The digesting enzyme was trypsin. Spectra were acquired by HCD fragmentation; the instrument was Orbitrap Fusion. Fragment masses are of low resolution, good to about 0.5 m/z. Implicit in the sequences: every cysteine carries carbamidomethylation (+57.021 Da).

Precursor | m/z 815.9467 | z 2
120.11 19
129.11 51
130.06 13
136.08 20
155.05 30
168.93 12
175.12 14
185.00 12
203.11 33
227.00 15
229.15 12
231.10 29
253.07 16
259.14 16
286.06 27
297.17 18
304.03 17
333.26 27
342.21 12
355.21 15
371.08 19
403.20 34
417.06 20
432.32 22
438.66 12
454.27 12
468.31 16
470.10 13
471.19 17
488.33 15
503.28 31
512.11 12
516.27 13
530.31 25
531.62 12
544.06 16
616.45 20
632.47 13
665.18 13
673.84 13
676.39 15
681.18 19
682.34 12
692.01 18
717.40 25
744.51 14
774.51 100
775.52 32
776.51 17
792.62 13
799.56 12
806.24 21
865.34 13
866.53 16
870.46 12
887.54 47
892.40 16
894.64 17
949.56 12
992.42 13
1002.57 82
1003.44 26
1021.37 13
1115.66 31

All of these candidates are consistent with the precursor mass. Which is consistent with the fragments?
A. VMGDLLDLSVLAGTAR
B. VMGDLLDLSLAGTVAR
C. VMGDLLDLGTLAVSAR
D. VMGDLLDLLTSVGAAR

The answer is C. A count of matched b and y ions gives 9 for A, 10 for B, 14 for C and 9 for D.

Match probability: 99%
Fragment annotation:
y1	175.12
a2	203.11
y2-17	229.15
b2	231.10
y3	333.26
b4	403.20
y4	432.32
a5	488.33
y5	503.28
b5	516.27
y6	616.45
y7	717.40
b7	744.51
y8	774.51
y8+i	775.52
y9	887.54
y10	1002.57
y10+i	1003.44
y11	1115.66